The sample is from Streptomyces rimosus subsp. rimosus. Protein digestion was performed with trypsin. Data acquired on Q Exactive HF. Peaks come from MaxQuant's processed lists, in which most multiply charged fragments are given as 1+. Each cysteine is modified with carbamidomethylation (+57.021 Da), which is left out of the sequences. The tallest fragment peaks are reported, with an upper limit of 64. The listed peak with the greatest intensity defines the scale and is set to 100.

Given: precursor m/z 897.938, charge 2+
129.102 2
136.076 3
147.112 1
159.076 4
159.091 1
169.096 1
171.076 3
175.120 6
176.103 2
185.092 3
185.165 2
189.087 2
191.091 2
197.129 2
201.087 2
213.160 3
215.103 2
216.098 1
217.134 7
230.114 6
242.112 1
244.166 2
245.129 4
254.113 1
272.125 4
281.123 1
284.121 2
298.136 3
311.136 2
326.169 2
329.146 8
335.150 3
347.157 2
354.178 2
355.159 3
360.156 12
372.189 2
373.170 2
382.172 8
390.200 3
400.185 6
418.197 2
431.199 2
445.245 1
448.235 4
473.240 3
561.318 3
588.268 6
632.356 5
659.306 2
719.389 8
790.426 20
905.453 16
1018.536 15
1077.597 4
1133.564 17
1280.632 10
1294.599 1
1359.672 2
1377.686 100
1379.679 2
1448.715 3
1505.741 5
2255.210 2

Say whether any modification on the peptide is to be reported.
No, none.

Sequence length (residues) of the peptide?
It has 17 residues.

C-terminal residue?
The residue is arginine (R).

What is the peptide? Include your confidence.
STTGAPFDLDASALLCR, firm, 99%

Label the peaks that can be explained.
1377.686 is y12; 790.426 is y7; 1133.564 is y10; 905.453 is y8; 1018.536 is y9; 360.156 is internal PFD; 1280.632 is y11; 329.146 is b4-H2O; 719.389 is y6; 217.134 is internal PF-CO; 230.114 is internal TGA; 400.185 is b5-H2O; 588.268 is internal PFDLD; 175.120 is y1; 632.356 is y5; 1505.741 is y14; 448.235 is y3; 159.076 is internal TG; 272.125 is b3-H2O; 245.129 is internal PF; 335.150 is y2; 561.318 is y4; 473.240 is internal PFDL; 1448.715 is y13; 171.076 is b2-H2O; 390.200 is a5; 347.157 is b4; 418.197 is b5; 1359.672 is y12-H2O; 189.087 is b2; 659.306 is internal PFDLDA; 169.096 is internal AP